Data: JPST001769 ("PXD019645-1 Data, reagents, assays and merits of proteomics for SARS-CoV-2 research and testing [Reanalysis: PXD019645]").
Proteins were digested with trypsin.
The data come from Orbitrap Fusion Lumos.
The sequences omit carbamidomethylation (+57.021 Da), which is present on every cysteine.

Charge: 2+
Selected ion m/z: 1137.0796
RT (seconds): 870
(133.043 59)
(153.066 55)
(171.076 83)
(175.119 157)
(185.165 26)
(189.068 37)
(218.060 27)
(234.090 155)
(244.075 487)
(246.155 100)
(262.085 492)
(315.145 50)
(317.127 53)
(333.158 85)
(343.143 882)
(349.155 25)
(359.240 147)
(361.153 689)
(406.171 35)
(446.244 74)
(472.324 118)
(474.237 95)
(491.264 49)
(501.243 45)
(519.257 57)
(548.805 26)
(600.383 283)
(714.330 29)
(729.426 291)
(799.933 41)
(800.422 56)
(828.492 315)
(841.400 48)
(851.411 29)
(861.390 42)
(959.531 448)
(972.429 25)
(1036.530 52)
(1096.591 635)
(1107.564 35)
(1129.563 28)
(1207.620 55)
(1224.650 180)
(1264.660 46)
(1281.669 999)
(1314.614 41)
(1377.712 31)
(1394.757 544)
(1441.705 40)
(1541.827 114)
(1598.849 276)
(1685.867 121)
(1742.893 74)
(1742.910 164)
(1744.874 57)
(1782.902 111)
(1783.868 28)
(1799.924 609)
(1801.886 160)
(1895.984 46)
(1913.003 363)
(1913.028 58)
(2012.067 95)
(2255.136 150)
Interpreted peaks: a1 at 133.04, y1 at 175.12, a2 at 234.09, b2-H2O at 244.08, y2 at 246.16, b2 at 262.09, a3 at 333.16, b3-H2O at 343.14, y3 at 359.24, b3 at 361.15, a4 at 446.24, y4 at 472.32, b4 at 474.24, y5 at 600.38, b8-H2O at 714.33, y6 at 729.43, y14^2+ at 799.93, y7 at 828.49, b9-H2O at 861.39, y8 at 959.53, y9 at 1096.59, y10-NH3 at 1207.62, y10 at 1224.65, y11 at 1281.67, b13 at 1314.61, y12 at 1394.76, y13 at 1541.83, y14 at 1598.85, y15 at 1685.87, y16 at 1742.89, y17-NH3 at 1782.90, y17 at 1799.92, y18-NH3 at 1895.98, y18 at 1913.00, y19 at 2012.07
Shortlist: {"CTVIGGSGFLGQHMVEQLLAR": "99%"}
Matched intensity: 85%
Bonds covered: 19 of 20
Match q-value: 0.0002
Residues the ladder does not order: C1-T2